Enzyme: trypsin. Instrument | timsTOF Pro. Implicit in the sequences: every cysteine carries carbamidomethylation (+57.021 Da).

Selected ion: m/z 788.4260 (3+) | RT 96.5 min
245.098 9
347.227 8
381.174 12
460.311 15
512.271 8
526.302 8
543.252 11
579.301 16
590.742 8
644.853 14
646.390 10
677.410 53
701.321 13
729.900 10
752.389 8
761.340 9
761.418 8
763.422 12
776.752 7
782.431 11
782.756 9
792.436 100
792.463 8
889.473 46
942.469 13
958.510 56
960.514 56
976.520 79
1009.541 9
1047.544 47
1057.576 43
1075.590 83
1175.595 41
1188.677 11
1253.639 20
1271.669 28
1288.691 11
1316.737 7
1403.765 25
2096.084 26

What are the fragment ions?
m/z 347.227: y3
m/z 460.311: y4
m/z 646.390: y5
m/z 761.418: y6
m/z 889.473: y7
m/z 960.514: y8
m/z 1047.544: y9
m/z 1175.595: y10
m/z 1288.691: y11
m/z 644.853: y11^2
m/z 677.410: b5
m/z 792.436: b6
m/z 976.520: b8
m/z 1075.590: b9
m/z 1188.677: b10
m/z 1316.737: b11
m/z 1403.765: b12
m/z 579.301: y10-H2O^2
m/z 1271.669: y11-NH3
m/z 958.510: b8-H2O
m/z 1057.576: b9-H2O
m/z 782.431: precursor-H2O^3
m/z 782.756: precursor-NH3^3
m/z 543.252: internal QDWL

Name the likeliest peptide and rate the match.
RFIFIDPSVLQSAQDWLISK (almost certain, 99%)